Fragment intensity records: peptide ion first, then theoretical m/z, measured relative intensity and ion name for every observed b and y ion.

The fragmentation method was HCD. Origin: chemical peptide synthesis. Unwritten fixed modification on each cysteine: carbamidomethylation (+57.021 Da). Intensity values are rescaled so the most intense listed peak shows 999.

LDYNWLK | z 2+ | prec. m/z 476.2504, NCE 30
147.113 130 y1
229.118 310 b2
260.197 120 y2
446.276 140 y3
560.319 170 y4
692.304 60 b5
723.382 749 y5
838.409 999 y6

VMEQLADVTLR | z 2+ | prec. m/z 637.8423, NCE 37
175.119 330 y1
231.116 390 b2
288.203 110 y2
360.159 90 b3
389.251 200 y3
488.217 30 b4
488.319 759 y4
603.346 480 y5
674.383 999 y6
787.467 779 y7
915.526 400 y8
1044.568 649 y9
1175.609 100 y10

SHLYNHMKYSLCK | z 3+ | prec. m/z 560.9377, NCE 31
147.113 182 y1
225.098 999 b2
307.143 212 y2
338.182 272 b3
376.677 272 b6²⁺
399.713 30 y6²⁺
465.233 61 y7²⁺
501.246 61 b4
506.245 91 b8²⁺
507.260 121 y4
533.762 151 y8²⁺
587.777 30 b9²⁺
590.784 121 y9²⁺
615.289 121 b5
631.293 61 b10²⁺
670.323 272 y5
672.315 363 y10²⁺
687.835 91 b11²⁺
728.857 818 y11²⁺
752.347 121 b6
767.850 61 b12²⁺
798.418 303 y6
883.388 61 b7
929.458 151 y7
1066.517 30 y8

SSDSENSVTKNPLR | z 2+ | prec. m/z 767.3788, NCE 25
175.071 60 b2
175.119 290 y1
288.203 20 y2
290.098 90 b3
377.130 100 b4
385.256 649 y3
499.299 629 y4
506.173 100 b5
514.796 230 y9²⁺
579.317 160 y10²⁺
620.216 90 b6
622.833 999 y11²⁺
627.394 230 y5
680.347 519 y12²⁺
707.248 100 b7
723.863 180 y13²⁺
728.441 869 y6
806.316 130 b8
827.510 350 y7
907.364 90 b9
914.542 370 y8
1028.585 460 y9
1035.459 90 b10
1149.502 260 b11
1157.627 110 y10
1244.659 50 y11
1359.639 150 b13

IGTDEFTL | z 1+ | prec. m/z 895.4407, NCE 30
171.113 440 b2
233.150 408 y2
272.160 354 b3
380.218 129 y3
387.187 999 b4
516.230 849 b5
663.298 462 b6
764.346 462 b7

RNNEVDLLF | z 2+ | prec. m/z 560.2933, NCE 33
166.086 310 y1
257.622 10 b4²⁺
279.170 100 y2
307.156 20 b5²⁺
364.670 40 b6²⁺
514.237 110 b4
613.305 50 b5
728.332 999 b6
841.416 769 b7
954.500 200 b8

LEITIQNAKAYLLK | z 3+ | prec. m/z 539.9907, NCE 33
147.113 280 y1
187.144 370 y3²⁺
243.134 999 b2
260.197 210 y2
356.218 20 b3
373.281 80 y3
457.266 20 b4
460.782 40 y8²⁺
524.811 280 y9²⁺
536.344 80 y4
581.353 460 y10²⁺
607.381 140 y5
631.877 859 y11²⁺
688.419 729 y12²⁺
735.476 130 y6
752.940 250 y13²⁺
806.513 120 y7
920.556 290 y8
1048.615 300 y9
1161.699 110 y10
1245.684 20 b11
1262.747 50 y11

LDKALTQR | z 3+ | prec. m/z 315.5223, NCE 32
175.119 380 y1
229.118 10 b2
303.178 230 y2
358.724 30 y6²⁺
404.225 480 y3
416.238 10 y7²⁺
428.250 60 b4
517.309 460 y4
588.346 999 y5

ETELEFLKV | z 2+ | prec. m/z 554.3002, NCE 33
118.086 140 y1
231.098 170 b2
246.181 999 y2
359.265 280 y3
360.140 100 b3
506.334 420 y4
602.267 30 b5
635.376 490 y5
748.460 320 y6
877.503 310 y7
978.551 60 y8

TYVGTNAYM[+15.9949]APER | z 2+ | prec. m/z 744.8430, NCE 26
175.119 50 y1
265.118 989 b2
304.162 10 y2
364.187 210 b3
401.214 260 y3
421.208 70 b4
472.251 200 y4
484.219 30 y8²⁺
522.256 40 b5
534.743 30 y9²⁺
563.253 60 y10²⁺
612.788 669 y11²⁺
619.287 220 y5
636.299 20 b6
694.319 60 y12²⁺
707.336 50 b7
782.350 470 y6
853.387 290 y7
967.430 400 y8
1017.435 30 b9
1068.478 210 y9
1088.472 30 b10
1125.499 999 y10
1224.568 400 y11

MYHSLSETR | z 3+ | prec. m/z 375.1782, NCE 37
175.119 440 y1
276.167 999 y2
405.209 190 y3
415.212 50 y7²⁺
432.170 160 b3
475.208 60 b8²⁺
492.241 509 y4
519.202 30 b4
605.325 170 y5
692.357 599 y6
829.416 20 y7

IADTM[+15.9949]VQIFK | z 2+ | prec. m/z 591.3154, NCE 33
147.113 509 y1
185.128 789 b2
294.181 739 y2
300.155 250 b3
391.217 30 y6²⁺
401.203 50 b4
407.265 440 y3
441.741 80 y7²⁺
535.324 490 y4
548.238 60 b5
634.392 549 y5
647.307 60 b6
775.365 150 b7
781.428 340 y6
882.475 440 y7
997.502 999 y8
1068.539 879 y9